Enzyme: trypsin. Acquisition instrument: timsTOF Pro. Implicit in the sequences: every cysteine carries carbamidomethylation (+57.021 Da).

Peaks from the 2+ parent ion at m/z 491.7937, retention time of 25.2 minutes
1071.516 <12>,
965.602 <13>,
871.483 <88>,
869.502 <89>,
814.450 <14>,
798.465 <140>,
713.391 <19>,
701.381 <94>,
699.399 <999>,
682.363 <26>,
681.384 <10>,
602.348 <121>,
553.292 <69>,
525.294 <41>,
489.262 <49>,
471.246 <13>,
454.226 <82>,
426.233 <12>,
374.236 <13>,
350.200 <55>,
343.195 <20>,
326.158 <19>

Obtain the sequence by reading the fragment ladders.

Precursor: m/z 491.7937; charge: 2+; neutral mass: 981.573 Da.

y series read C-terminus first; origin at water plus a proton (19.018):
y? 374.236: +355.218 = an open gap
y? 489.262: +115.026 = D
y? 602.348: +113.086 = L/I
y? 699.399: +97.051 = P
y? 798.465: +99.066 = V
y? 869.502: +71.037 = A
Intact peptide (MH+) less the final y ion: 113.08 = L/I

So far the sequence reads LAVPLD<355.218>, with masses in place of the unread parts. L stands for leucine or isoleucine, which have the same mass.

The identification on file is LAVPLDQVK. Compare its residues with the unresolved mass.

355.218 Da is QVK, whose residues add up to 355.222.
The whole peptide comes to 981.586 Da, against 981.573 measured.

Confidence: very high
Fragment annotation: 699.399 -> y6, 798.465 -> y7, 602.348 -> y5, 869.502 -> y8, 454.226 -> internal PLDQ, 553.292 -> internal PLDQV, 350.200 -> y6^2+, 489.262 -> y4, 374.236 -> y3, 681.384 -> y6-H2O